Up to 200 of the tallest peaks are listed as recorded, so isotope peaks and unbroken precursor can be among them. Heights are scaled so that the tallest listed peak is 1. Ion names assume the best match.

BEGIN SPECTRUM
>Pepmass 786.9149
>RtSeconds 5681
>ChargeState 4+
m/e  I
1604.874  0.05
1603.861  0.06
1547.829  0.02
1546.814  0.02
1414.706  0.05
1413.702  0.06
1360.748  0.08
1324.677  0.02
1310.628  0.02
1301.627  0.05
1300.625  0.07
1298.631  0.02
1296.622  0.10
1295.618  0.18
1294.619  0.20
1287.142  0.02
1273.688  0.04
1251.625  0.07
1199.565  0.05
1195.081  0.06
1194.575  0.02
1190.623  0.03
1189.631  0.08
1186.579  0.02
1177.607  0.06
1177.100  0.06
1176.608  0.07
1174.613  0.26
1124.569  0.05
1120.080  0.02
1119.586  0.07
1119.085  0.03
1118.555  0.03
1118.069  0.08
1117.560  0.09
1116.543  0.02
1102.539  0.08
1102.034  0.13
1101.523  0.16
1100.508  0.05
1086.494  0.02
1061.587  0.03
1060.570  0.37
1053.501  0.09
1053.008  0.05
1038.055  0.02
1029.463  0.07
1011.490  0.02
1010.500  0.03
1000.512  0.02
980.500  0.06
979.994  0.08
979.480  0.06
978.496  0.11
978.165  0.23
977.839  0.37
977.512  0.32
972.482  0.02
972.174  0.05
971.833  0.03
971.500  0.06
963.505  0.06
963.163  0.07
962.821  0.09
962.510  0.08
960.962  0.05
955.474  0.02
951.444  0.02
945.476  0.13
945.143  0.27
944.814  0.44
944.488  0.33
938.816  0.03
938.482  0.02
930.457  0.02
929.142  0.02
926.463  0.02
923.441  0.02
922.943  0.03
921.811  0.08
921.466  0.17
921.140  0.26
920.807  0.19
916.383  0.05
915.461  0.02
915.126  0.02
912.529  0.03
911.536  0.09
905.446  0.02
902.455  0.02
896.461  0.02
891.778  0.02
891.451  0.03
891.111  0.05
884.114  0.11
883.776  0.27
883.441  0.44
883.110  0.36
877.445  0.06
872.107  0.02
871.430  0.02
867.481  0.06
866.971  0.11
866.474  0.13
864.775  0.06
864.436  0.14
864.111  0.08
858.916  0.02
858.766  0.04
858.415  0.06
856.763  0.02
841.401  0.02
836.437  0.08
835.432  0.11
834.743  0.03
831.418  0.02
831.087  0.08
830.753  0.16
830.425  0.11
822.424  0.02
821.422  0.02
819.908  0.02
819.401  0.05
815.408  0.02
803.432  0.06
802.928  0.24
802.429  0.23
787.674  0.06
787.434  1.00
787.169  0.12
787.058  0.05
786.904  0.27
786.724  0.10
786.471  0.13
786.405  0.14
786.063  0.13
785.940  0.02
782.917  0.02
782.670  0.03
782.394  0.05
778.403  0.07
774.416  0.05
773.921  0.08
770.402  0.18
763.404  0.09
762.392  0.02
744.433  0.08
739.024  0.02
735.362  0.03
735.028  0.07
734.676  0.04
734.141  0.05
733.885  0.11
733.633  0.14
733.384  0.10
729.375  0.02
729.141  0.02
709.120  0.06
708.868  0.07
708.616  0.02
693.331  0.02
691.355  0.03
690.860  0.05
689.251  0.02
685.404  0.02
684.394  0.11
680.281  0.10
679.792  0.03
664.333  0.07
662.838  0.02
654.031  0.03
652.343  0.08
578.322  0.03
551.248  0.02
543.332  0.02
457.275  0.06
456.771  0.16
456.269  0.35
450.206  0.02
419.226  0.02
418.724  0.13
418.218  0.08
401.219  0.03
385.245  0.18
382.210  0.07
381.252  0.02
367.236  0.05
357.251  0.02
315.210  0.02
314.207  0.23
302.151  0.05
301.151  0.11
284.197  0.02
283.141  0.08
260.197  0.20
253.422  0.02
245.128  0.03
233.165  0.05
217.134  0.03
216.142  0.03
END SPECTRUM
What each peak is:
  260.197 y2
  684.394 y6
  911.536 y8
  456.269 y8^2
  1189.631 y10
  1546.814 y13
  773.921 y13^2
  1603.861 y14
  802.429 y14^2
  866.474 y15^2
  1176.608 y20^2
  830.425 y21^3
  864.111 y22^3
  883.110 y23^3
  920.807 y24^3
  944.488 y25^3
  708.616 y25^4
  977.512 y26^3
  733.384 y26^4
  314.207 b3
  385.245 b4
  1186.579 b11
  1300.625 b12
  1413.702 b13
  1117.560 b20^2
  1287.142 y22-17^2
  367.236 b4-18
  762.392 b14-18^2
  357.251 a4
  782.670 precursor-17^4
  217.134 int. PF-28
  245.128 int. PF
  284.197 int. LVA
  302.151 int. GPF
  315.210 b3 M+1
  456.771 y8^2 M+1
  457.275 y8^2 M+2
  708.868 y25^4 M+1
  709.120 y25^4 M+2
  733.633 y26^4 M+1
  733.885 y26^4 M+2
  734.141 y26^4 M+3
  774.416 y13^2 M+1
  782.917 precursor-17^4 M+1
  802.928 y14^2 M+1
  803.432 y14^2 M+2
  830.753 y21^3 M+1
  831.087 y21^3 M+2
  831.418 y21^3 M+3
  866.971 y15^2 M+1
  883.441 y23^3 M+1
  883.776 y23^3 M+2
  884.114 y23^3 M+3
  921.140 y24^3 M+1
  921.466 y24^3 M+2
  977.839 y26^3 M+1
  978.165 y26^3 M+2
  978.496 y26^3 M+3
  1118.069 b20^2 M+1
  1177.100 y20^2 M+1
  1177.607 y20^2 M+2
  1301.627 b12 M+1
  1414.706 b13 M+1
  1547.829 y13 M+1
  1604.874 y14 M+1
Top candidate: TLVAIGTHDYDNIKGPFLYDARPPTEIK
Chance of being right: 99%
Not ruled out: -
Modifications: none | Formula: C144H222N36O43 | Calculated monoisotopic mass: 3143.6291 Da | Mass error: +0.4 ppm | Share of listed intensity explained: 45% | Order taken from the database: T1-L2, D9-D11, P16-L18, Y19-D20, A21-R22, P23-E26, I27-K28

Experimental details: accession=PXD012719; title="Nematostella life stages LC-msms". The sample analysed here came from Nematostella vectensis. The proteins had been digested by trypsin. The instrument was Q Exactive, and the fragmentation method was HCD.